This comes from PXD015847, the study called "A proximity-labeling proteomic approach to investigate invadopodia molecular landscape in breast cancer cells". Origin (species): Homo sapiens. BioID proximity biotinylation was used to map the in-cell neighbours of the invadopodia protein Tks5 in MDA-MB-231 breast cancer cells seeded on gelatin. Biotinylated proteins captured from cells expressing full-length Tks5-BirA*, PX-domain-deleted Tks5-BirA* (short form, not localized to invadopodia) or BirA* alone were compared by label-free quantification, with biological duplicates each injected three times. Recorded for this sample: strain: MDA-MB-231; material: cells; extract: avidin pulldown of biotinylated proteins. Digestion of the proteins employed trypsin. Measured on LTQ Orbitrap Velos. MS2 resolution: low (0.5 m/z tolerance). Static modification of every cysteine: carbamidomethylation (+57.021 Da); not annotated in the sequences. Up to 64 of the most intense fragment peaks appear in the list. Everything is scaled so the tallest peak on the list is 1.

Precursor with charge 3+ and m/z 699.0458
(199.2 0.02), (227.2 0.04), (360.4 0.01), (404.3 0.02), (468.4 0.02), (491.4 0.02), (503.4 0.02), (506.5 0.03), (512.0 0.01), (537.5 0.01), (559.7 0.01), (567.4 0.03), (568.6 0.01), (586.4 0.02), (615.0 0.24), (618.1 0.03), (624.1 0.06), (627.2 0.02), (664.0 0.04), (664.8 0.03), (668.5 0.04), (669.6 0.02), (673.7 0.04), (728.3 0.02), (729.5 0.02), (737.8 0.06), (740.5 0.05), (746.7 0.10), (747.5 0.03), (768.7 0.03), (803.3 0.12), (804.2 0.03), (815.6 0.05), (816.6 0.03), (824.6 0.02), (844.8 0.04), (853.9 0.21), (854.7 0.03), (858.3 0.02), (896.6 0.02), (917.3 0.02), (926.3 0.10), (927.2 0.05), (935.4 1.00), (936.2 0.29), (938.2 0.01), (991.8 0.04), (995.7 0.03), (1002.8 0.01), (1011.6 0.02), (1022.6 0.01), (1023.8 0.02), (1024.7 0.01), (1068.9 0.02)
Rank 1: LIYTLQGHTGPVFTVSFSK (near certain, 99%)
Mods: none
Elemental formula: C99H151N23O27
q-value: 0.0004
Taxon: Homo sapiens
Measured neutral mass: 2094.116 Da
Explained peaks:
- b2, 227.2
- y9(2+), 506.5
- y5, 567.4
- b5-H2O, 586.4
- y6, 668.5
- y14(2+), 746.7
- y15(2+), 803.3
- y7, 815.6
- y7 M+1, 816.6
- y16(2+), 853.9
- y8-H2O, 896.6
- b8 or y17-H2O(2+), 926.3
- y17(2+), 935.4
- y18(2+), 991.8
- y9, 1011.6